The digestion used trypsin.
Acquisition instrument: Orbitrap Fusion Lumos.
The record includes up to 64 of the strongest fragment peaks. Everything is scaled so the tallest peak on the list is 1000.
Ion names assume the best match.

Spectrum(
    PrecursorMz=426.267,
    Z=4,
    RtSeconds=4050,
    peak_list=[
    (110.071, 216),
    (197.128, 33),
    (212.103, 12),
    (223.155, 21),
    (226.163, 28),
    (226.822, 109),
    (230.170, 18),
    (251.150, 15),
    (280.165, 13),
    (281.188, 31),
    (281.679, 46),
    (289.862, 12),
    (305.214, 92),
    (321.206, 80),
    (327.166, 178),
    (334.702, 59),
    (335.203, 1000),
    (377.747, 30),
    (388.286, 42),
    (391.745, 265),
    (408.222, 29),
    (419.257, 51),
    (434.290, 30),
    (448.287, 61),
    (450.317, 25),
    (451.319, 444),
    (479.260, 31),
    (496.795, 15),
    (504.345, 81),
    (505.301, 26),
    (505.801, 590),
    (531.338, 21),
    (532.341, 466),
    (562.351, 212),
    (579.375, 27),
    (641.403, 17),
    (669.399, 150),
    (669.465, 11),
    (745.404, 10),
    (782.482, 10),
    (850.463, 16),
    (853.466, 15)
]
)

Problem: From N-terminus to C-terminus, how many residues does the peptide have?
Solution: 10 residues.

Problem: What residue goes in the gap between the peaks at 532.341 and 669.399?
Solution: Subtraction gives 137.058, which matches the residue mass of histidine (H) (137.059).

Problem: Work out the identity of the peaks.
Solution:
110.07	Imm-H
223.16	internal IH-CO
226.16	y1 2+
251.15	internal IH
281.68	y2-NH3 2+
305.21	whole tag
335.20	b4 2+
391.75	b5 2+
419.26	b2
434.29	y1-NH3
448.29	b6 2+
451.32	y1
479.26	internal HIID
496.80	b7-H2O 2+
504.35	a3
505.80	b7 2+
532.34	b3
579.38	y2
641.40	a4
669.40	b4
782.48	b5

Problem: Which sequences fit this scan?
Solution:
1. [TMTpro]-GGIHIIDLQK[TMTpro] 99%

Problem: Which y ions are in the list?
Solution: y1 and y2.